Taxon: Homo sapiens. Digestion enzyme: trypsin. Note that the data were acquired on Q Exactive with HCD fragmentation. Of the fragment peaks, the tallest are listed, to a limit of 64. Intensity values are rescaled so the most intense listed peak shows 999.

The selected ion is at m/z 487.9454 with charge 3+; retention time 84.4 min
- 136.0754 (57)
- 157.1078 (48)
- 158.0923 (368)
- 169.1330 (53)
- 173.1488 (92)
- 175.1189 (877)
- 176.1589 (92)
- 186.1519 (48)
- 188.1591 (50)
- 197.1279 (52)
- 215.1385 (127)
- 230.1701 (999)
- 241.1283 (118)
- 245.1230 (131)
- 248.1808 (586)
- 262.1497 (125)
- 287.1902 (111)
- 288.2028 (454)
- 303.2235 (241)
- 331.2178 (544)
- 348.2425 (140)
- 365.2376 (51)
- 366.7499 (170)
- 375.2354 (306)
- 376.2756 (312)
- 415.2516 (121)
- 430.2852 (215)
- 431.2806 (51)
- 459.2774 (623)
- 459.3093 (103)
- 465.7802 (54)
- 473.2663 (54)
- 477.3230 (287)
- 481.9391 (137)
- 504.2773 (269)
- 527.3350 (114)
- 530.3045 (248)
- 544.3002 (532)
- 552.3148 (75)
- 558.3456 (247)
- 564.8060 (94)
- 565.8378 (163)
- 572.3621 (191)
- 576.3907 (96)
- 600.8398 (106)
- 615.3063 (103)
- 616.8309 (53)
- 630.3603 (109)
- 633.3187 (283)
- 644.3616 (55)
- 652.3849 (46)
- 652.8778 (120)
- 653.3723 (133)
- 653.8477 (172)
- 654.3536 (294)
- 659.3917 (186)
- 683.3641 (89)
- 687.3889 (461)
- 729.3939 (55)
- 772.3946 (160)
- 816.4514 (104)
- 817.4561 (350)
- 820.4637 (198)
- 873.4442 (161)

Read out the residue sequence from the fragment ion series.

Charge 3+ and m/z 487.9454 put the neutral mass of the precursor at 1460.814 Da.

y ions read from the C-terminal end; the starting point is water plus a proton (19.018):
y1 175.1189: +156.1011 = R
y2 262.1497: +87.0308 = S
y3 375.2354: +113.0857 = L/I
y4 504.2773: +129.0419 = E
y5 633.3187: +129.0414 = E
From the last y ion to the intact peptide (MH+): 828.50 = a gap, left open

b ladder, starting at 1.007 for a proton, read from the N-terminus:
b1 331.2178: +330.2105 = T with the terminal +229.16
b2 459.2774: +128.0596 = Q
b3 572.3621: +113.0847 = L/I

The complement of y 633.3187 lies 257.15 from b 572.3621: maybe R + T; order not shown

From these steps alone: (tmt)-TQL<gap 257.15>EELSR. L = Leu or Ile.

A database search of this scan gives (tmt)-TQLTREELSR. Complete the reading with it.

TR accounts for the 257.15 gap (calc. 257.149).
Calculated mass 1460.815 Da; observed 1460.814 Da.

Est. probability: 99%
Explained peaks:
ion	m/z
y1	175.1189
y2	262.1497
y3	375.2354
y4	504.2773
y5	633.3187
b1	331.2178
b2	459.2774
b3	572.3621
b5^2+	415.2516
b7^2+	544.3002
b8^2+	600.8398
b9^2+	644.3616
y1-H2O	157.1078
y1-NH3	158.0923
y2-NH3	245.1230
y5-H2O	615.3063
y6-NH3	772.3946
y7-NH3	873.4442
a1	303.2235
a2	431.2806
p-H2O^3+	481.9391
LT-H2O internal	197.1279
LT internal	215.1385
whole tag	230.1701